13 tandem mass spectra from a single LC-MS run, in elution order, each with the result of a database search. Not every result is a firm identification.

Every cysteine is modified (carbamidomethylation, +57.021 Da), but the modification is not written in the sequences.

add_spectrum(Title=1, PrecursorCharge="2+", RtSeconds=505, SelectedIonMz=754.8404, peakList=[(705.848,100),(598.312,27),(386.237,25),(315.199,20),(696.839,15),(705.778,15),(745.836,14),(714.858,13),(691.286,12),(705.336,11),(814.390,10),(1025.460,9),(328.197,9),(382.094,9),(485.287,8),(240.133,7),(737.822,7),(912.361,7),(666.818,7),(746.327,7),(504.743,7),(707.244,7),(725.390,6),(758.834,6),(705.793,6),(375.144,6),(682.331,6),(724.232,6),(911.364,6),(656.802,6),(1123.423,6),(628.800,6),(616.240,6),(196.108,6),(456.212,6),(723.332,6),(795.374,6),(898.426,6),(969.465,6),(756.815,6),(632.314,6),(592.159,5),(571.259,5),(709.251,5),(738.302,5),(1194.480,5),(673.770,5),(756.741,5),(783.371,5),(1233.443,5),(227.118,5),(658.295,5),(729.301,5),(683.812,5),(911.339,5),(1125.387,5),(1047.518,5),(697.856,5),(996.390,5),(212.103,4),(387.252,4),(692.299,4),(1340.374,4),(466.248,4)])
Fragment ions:
315.199  y3 +PAK
386.237  y4 +A
598.312  y6 +PD
996.390  y10
328.197  b4
911.364  b10
1123.423  b12 +PD
1194.480  b13 +A
898.426  y10-H3PO4
969.465  y11-H3PO4
240.133  b3-NH3
1025.460  b12-H3PO4
705.848  precursor-H3PO4++
745.836  precursor-H2O++
746.327  precursor-NH3++
Ranked matches: {"KGAANASGSS[Phospho]PDAPAK": "60%", "KGAANASGS[Phospho]SPDAPAK": "15%", "KGAANAS[Phospho]GSSPDAPAK": "15%"}
Same sequence; the site is what is uncertain.

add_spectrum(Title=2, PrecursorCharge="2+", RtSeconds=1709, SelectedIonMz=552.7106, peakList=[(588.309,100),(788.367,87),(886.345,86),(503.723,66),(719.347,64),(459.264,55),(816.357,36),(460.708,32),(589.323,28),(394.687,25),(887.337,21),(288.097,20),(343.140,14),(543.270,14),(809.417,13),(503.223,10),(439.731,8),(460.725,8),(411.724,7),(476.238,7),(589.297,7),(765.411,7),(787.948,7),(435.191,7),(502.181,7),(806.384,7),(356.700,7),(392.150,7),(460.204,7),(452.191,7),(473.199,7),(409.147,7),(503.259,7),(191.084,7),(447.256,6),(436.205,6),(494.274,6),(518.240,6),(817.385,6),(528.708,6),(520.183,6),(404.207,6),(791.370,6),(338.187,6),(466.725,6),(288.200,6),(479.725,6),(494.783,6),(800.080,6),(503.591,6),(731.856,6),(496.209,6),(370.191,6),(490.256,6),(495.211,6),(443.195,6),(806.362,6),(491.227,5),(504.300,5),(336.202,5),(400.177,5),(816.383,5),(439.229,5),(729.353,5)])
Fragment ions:
288.200  y2 +IR
459.264  y4 +GN
588.309  y5 +E
719.347  y6 +M
886.345  y7 +S[Phospho]
788.367  y7-H3PO4
394.687  y7-H3PO4++
460.204  y8-H3PO4++
288.097  b3-H3PO4
191.084  a2
503.723  precursor-H3PO4++
Ranked matches: {"SMS[Phospho]MEGNIR": "99%"}

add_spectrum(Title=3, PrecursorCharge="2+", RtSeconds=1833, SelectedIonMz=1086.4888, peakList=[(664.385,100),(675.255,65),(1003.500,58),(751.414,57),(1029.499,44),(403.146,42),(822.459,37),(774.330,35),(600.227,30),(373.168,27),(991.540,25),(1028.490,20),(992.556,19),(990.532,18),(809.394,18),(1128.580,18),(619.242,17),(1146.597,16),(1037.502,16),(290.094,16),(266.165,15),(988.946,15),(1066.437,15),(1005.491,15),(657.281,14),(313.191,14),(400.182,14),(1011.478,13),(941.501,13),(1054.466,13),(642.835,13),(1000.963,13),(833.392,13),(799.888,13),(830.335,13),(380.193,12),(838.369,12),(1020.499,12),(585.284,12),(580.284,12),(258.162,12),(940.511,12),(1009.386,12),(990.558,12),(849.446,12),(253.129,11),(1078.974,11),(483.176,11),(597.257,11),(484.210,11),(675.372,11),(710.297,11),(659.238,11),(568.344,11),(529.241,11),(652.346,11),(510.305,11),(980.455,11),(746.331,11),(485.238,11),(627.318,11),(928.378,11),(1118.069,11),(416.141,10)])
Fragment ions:
510.305  y4
664.385  y6 +PG
751.414  y7 +S
822.459  y8 +A
990.558  y10 +PA
657.281  b7
1146.597  y12-H3PO4
1037.502  precursor-H3PO4++
400.182  internal QDGV
Ranked matches: {"GDDLGAQDGVSS[Phospho]PAASPGHVVR": "70%", "GDDLGAQDGVS[Phospho]SPAASPGHVVR": "20%"}
Same sequence; the site is what is uncertain.

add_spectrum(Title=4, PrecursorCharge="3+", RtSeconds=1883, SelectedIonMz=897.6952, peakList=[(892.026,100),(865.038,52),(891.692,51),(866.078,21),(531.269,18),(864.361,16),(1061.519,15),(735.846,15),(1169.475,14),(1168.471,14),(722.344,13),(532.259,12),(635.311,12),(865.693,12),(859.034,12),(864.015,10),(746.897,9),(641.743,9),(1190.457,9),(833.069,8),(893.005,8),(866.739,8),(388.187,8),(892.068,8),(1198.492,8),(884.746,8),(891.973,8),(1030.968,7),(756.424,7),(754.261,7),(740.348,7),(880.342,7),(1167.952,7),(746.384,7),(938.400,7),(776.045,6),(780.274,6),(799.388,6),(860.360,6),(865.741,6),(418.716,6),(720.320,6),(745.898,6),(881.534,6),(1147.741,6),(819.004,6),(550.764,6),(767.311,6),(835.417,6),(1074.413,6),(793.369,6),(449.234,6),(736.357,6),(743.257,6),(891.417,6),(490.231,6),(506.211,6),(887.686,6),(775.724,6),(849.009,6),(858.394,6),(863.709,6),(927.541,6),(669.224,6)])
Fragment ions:
449.234  y3 +HHR
635.311  y4 +W
722.344  y5 +S
835.417  y6 +I
1061.519  y8 +PE
531.269  y8++
1190.457  b19++
1168.471  y19-H3PO4++
720.320  b6-H2O
880.342  b7-H2O
641.743  b11-H2O++
865.038  precursor-H3PO4+++
891.692  precursor-H2O+++
892.026  precursor-NH3+++
Ranked matches: {"EKTYSECEDGTYS[Phospho]PEISWHHR": "35%", "EKTYS[Phospho]ECEDGTYSPEISWHHR": "30%", "EKT[Phospho]YSECEDGTYSPEISWHHR": "15%", "EKTYSECEDGT[Phospho]YSPEISWHHR": "5%"}
Same sequence; the site is what is uncertain.

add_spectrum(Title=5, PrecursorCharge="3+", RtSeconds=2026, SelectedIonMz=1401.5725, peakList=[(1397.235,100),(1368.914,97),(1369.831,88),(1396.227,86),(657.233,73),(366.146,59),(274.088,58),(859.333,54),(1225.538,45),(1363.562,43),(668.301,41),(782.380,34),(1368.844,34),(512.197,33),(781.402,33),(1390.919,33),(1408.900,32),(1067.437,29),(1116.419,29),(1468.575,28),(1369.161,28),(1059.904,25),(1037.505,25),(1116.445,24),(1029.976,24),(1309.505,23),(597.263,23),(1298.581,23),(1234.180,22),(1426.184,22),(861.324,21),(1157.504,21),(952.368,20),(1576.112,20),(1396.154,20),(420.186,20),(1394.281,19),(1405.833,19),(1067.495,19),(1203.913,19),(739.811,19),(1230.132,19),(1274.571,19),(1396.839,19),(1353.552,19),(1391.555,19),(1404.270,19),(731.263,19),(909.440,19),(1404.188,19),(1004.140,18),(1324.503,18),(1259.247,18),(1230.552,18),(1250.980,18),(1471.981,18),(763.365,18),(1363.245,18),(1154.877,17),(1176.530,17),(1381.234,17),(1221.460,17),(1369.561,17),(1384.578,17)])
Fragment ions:
739.811  y13++
1324.503  y25++
597.263  b5
668.301  b6 +A
909.440  b8 +IQ
1037.505  b9 +Q
1067.437  y21-H3PO4++
763.365  b7-H2O
1368.914  precursor-H3PO4+++
Ranked matches: {"FTGYQAIQQQSSSETEGEGGNTADAS[Phospho]SEEEGDRVEEDGK": "30%", "FTGYQAIQQQSSSETEGEGGNTADASS[Phospho]EEEGDRVEEDGK": "15%", "FTGYQAIQQQSSSETEGEGGNT[Phospho]ADASSEEEGDRVEEDGK": "15%"}
Same sequence; the site is what is uncertain.

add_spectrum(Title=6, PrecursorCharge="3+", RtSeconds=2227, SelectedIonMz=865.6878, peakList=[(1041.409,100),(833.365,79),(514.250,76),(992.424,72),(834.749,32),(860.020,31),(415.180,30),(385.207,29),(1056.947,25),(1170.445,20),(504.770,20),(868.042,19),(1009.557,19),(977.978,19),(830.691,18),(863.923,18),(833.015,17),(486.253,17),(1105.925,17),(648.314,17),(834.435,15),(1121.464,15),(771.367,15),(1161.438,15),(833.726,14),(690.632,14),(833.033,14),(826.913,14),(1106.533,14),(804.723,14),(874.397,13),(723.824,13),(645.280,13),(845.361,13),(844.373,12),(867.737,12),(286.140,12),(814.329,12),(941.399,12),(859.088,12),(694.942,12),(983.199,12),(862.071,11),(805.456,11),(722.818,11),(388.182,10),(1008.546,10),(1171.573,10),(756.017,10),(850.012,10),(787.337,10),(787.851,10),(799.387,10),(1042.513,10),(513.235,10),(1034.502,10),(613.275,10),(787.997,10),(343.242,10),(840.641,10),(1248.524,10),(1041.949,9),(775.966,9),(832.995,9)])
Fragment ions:
799.387  y5
1041.409  y15++
1105.925  y16++ +E
1170.445  y17++ +E
385.207  b4
514.250  b5 +E
992.424  y15-H3PO4++
1056.947  y16-H3PO4++
1121.464  y17-H3PO4++
1161.438  y17-H2O++
486.253  a5
833.033  precursor-H3PO4+++
860.020  precursor-NH3+++
286.140  internal GVE
415.180  internal GVEE
Ranked matches: {"VGVEEPS[Phospho]EEDQNEHHWQYFR": "90%"}

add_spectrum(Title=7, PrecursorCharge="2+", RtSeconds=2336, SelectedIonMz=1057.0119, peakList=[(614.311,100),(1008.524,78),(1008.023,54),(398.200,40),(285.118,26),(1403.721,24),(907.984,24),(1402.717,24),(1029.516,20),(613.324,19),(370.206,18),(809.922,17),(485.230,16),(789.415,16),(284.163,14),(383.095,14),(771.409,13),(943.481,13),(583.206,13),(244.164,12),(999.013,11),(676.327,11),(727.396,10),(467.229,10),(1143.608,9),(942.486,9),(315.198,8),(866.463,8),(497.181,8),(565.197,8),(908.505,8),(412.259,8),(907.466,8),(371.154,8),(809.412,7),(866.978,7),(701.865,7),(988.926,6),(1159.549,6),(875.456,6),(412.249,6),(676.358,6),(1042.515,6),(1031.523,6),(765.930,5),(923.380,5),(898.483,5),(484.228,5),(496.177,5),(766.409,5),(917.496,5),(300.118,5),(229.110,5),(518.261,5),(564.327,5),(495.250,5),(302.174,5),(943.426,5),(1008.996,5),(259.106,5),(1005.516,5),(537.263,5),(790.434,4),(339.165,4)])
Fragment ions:
244.164  y2 +PK
315.198  y3 +A
614.311  y6 +PSD
727.396  y7 +L
942.486  y9 +NT
1029.516  y10 +S
1402.717  y13 +PYI
701.865  y13++
383.095  b3 +S[Phospho]NT
496.177  b4 +I
583.206  b5 +S
907.984  y17-NH3++
285.118  b3-H3PO4
398.200  b4-H3PO4
485.230  b5-H3PO4
565.197  b5-H2O
613.324  b6-H3PO4
1008.023  precursor-H3PO4++
300.118  internal PSD
371.154  internal PSDA
676.327  internal PYISNT
1008.524  precursor-H3PO4++ iso1
1403.721  y13 iso1
Ranked matches: {"S[Phospho]NTISKPYISNTLPSDAPK": "85%", "SNT[Phospho]ISKPYISNTLPSDAPK": "10%"}
Same sequence; the site is what is uncertain.

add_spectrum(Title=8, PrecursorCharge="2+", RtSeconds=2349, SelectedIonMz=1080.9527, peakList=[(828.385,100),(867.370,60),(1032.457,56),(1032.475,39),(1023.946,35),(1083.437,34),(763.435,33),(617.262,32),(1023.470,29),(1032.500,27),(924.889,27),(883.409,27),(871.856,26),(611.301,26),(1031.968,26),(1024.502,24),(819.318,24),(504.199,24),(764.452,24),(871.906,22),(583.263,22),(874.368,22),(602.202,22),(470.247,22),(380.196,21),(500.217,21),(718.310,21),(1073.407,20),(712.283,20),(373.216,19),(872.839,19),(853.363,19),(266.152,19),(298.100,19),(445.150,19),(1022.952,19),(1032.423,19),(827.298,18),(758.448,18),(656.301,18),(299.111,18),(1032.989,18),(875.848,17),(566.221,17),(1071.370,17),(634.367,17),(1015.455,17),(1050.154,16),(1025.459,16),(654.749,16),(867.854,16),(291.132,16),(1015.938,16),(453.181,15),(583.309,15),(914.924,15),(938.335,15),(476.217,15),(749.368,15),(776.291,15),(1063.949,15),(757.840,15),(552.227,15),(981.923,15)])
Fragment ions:
291.132  y3 +TNG
476.217  y5 +GQ
828.385  y9
602.202  b4
871.856  b15++
617.262  y7-NH3
1031.968  precursor-H3PO4++
1032.475  precursor-H3PO4++ iso1
Ranked matches: {"RY[Phospho]SDPPTYCLPPASGQTNG": "65%", "RYS[Phospho]DPPTYCLPPASGQTNG": "15%", "RYSDPPTY[Phospho]CLPPASGQTNG": "5%"}
Same sequence; the site is what is uncertain.

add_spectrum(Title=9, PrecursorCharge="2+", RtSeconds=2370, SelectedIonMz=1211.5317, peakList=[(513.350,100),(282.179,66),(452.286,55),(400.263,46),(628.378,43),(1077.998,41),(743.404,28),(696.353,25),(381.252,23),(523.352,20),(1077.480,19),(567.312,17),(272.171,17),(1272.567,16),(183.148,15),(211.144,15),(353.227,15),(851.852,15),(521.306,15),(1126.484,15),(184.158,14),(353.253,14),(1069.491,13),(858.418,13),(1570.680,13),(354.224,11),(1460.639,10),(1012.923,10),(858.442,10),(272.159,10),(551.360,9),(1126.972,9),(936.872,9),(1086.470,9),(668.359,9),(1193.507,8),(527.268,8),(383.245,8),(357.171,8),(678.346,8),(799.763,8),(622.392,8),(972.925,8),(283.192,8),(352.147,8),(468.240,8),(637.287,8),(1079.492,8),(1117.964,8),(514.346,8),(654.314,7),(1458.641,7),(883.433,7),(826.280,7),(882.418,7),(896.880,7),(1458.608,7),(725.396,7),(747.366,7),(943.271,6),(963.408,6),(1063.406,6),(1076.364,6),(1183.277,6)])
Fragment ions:
272.171  y2 +PR
400.263  y3 +K
513.350  y4 +L
628.378  y5 +D
743.404  y6 +D
858.442  y7 +D
1126.484  y20++
381.252  b4
452.286  b5 +A
551.360  b6 +V
622.392  b7 +A
383.245  y3-NH3
725.396  y6-H2O
1272.567  y11-H3PO4
1458.641  y13-H3PO4
851.852  y15-H3PO4++
1117.964  y20-NH3++
353.253  a4
183.148  internal PI-CO
211.144  internal PI
282.179  internal PIA
567.312  internal PIAVAD
Ranked matches: {"AVPIAVADEGESES[Phospho]EDDDLKPR": "75%", "AVPIAVADEGES[Phospho]ESEDDDLKPR": "20%"}
Same sequence; the site is what is uncertain.

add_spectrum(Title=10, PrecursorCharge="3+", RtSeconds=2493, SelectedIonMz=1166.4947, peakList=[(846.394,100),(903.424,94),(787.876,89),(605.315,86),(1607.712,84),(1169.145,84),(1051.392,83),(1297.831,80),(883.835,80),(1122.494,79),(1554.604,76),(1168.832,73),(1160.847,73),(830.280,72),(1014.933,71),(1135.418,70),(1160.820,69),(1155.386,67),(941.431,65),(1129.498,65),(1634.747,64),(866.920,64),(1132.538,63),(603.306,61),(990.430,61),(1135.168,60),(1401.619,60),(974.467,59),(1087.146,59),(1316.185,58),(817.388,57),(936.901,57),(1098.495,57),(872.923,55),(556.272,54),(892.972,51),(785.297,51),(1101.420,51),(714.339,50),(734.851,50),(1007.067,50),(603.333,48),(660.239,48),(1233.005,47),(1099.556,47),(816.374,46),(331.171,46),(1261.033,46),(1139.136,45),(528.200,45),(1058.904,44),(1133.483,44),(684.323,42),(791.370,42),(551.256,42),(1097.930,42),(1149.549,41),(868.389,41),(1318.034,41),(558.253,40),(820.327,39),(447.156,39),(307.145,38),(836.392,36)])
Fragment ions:
603.306  y5
846.394  y7 +NE
974.467  y8 +Q
787.876  y14++
816.374  y15++ +G
866.920  y16++ +T
1261.033  y23++
714.339  y6-H2O
1160.820  precursor-NH3+++
Ranked matches: {"TEVPGS[Phospho]PAGTEGNCQEATGPSTVDTQNEPLDMK": "45%", "T[Phospho]EVPGSPAGTEGNCQEATGPSTVDTQNEPLDMK": "15%"}
Same sequence; the site is what is uncertain.

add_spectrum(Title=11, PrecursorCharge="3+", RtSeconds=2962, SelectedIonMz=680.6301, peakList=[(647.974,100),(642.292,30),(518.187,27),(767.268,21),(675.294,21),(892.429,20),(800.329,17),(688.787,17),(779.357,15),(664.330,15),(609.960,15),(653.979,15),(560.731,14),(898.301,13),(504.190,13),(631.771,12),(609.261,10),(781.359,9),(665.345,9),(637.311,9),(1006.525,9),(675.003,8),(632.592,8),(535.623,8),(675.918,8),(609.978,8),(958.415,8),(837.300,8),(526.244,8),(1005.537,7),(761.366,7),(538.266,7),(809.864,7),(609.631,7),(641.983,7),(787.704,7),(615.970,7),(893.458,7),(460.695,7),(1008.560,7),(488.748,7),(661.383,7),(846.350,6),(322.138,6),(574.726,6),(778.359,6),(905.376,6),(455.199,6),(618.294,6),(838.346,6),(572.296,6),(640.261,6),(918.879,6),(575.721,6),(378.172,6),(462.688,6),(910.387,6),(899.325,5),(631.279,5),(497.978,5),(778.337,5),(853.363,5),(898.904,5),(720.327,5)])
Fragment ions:
664.330  y6
779.357  y7 +D
892.429  y8 +L
1005.537  y9 +L
637.311  y11++ +MH
778.337  y13++ +S[Phospho]D
642.292  y16+++ +VRN
767.268  b6
898.301  b7 +M
518.187  b8++ +H
574.726  b9++ +L
631.279  b10++ +L
688.787  b11++ +D
809.864  b13++ +LE
853.363  b14++ +S
918.879  b15++ +M
800.329  b7-H3PO4
910.387  b15-NH3++
647.974  precursor-H3PO4+++
Ranked matches: {"DVRNS[Phospho]DMHLLDLESMGK": "99%"}

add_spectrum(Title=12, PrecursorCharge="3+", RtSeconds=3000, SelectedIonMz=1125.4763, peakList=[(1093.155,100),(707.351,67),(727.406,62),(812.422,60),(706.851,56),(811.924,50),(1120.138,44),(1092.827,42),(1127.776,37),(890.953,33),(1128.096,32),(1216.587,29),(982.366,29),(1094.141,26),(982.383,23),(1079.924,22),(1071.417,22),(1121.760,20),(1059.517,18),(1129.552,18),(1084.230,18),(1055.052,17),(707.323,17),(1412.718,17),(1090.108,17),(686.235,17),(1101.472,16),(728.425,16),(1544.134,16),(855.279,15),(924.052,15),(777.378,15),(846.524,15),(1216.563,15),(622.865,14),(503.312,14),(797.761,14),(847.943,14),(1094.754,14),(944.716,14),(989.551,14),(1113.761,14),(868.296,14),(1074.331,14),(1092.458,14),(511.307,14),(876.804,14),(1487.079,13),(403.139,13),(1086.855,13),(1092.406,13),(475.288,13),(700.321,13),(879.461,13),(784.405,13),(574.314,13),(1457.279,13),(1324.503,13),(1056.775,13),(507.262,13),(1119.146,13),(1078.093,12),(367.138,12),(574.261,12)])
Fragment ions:
727.406  y6
1129.552  y10
1216.587  y11 +S
1412.718  y13 +PV
706.851  y13++
811.924  y15++ +PL
890.953  y17++ +SA
1092.458  y30+++
855.279  b8
797.761  b14++
876.804  b16++ +SA
1079.924  b20++
1324.503  b25++
1487.079  b28++ +PEV
868.296  b16-NH3++
1071.417  b20-NH3++
1092.827  precursor-H3PO4+++
707.351  y13++ iso1
812.422  y15++ iso1
1093.155  precursor-H3PO4+++ iso1
Ranked matches: {"VDGETAS[Phospho]DSES[Phospho]RAESAPLPVSADDTPEVLNR": "20%", "VDGETAS[Phospho]DS[Phospho]ESRAESAPLPVSADDTPEVLNR": "15%", "VDGET[Phospho]ASDSES[Phospho]RAESAPLPVSADDTPEVLNR": "15%", "VDGET[Phospho]ASDS[Phospho]ESRAESAPLPVSADDTPEVLNR": "15%"}
Same sequence; the site is what is uncertain.

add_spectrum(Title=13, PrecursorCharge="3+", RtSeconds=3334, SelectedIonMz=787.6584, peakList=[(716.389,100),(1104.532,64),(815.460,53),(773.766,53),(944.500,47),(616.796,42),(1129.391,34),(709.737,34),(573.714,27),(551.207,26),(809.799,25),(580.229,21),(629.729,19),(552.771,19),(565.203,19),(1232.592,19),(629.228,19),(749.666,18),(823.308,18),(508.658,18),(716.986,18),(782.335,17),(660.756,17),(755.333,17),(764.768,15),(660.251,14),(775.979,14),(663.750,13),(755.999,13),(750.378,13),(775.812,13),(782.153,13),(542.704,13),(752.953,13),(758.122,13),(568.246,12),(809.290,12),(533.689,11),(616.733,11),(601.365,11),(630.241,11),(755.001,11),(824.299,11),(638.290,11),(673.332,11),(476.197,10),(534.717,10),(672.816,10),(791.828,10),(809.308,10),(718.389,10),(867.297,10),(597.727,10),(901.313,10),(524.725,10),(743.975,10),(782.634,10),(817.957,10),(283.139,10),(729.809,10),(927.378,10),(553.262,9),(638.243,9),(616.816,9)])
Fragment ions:
601.365  y5
716.389  y6 +D
815.460  y7 +V
944.500  y8 +E
1104.532  y9 +C
552.771  y9++
1232.592  y10 +Q
616.796  y10++
673.332  y11++ +I
508.658  b8++
1129.391  b9 +I
565.203  b9++
629.228  b10++ +Q
773.766  b12++ +CE
823.308  b13++ +V
660.251  b11-H3PO4++
764.768  b12-H2O++
755.001  precursor-H3PO4+++
629.729  b10++ iso1
660.756  b11-H3PO4++ iso1
755.333  precursor-H3PO4+++ iso1
Ranked matches: {"S[Phospho]NDRNSM[Oxidation]DIQCEVDALLER": "60%", "SNDRNS[Phospho]M[Oxidation]DIQCEVDALLER": "30%"}
Same sequence; the site is what is uncertain.

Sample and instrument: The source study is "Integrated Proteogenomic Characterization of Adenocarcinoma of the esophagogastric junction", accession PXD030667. Species of origin: Homo sapiens. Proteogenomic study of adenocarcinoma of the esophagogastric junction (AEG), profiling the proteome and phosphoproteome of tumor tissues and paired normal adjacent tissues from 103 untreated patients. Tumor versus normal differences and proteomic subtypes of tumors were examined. Digestion protease: trypsin. For these measurements the instrument was autoflex.